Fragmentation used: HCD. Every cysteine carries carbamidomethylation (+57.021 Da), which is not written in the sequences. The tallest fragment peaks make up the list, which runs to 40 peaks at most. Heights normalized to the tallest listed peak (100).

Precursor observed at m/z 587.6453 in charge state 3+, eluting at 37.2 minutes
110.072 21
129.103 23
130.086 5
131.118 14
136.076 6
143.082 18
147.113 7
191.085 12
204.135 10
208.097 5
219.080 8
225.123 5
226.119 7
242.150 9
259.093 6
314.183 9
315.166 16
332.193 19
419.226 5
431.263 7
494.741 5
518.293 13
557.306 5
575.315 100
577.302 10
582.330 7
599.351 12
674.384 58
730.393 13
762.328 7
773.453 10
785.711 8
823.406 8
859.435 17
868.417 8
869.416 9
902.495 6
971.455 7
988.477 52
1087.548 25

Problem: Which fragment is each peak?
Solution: y1 +K = 147.113, y2 +G = 204.135, y3 +Q = 332.193, y4 +V = 431.263, y5 +S = 518.293, y6 +G = 575.315, y7 +V = 674.384, y8 +V = 773.453, y9 +E = 902.495, b5 = 599.351, b6 +M = 730.393, b7 +E = 859.435, b8 +E = 988.477, b8++ = 494.741, b9 +V = 1087.548, y1-H2O = 129.103, y1-NH3 = 130.086, y3-H2O = 314.183, y3-NH3 = 315.166, y6-H2O = 557.306, b5-NH3 = 582.330, b8-NH3 = 971.455, int LQ = 242.150, int EE = 259.093

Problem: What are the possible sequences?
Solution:
1) KTLQQMEEVVGSVQGK, probability 0.99